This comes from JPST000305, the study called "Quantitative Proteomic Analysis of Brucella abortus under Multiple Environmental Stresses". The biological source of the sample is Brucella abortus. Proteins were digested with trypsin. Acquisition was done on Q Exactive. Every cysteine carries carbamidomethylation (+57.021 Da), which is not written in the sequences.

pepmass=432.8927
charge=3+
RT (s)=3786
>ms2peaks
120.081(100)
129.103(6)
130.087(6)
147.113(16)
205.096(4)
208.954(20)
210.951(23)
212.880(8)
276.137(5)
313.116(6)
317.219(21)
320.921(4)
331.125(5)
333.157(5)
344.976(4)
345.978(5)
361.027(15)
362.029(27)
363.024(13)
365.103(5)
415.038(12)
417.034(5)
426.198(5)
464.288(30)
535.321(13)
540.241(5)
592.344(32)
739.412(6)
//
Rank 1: GGTDLNFGAFGLK
Assignment confidence: high
Molecular formula: C59H89N15O18
Calculated monoisotopic mass: 1295.6510 Da
Error: +4.1 ppm
Matched intensity: 65%
Cleavages seen: 7 of 12
Neutral mass: 1295.656 Da
Residues the ladder does not order: G1-D4, L5-N6, G11-L12
Peak assignments: 120.08 -> Imm-F | 592.34 -> y6 | 464.29 -> y4 | 317.22 -> y3 | 147.11 -> y1 | 535.32 -> y5 | 130.09 -> y1-NH3 | 313.12 -> b4-H2O | 739.41 -> y7 | 129.10 -> y1-H2O | 540.24 -> b6-H2O | 426.20 -> b5-H2O | 331.13 -> b4 | 333.16 -> internal GAFG | 276.14 -> internal FGA | 205.10 -> internal FG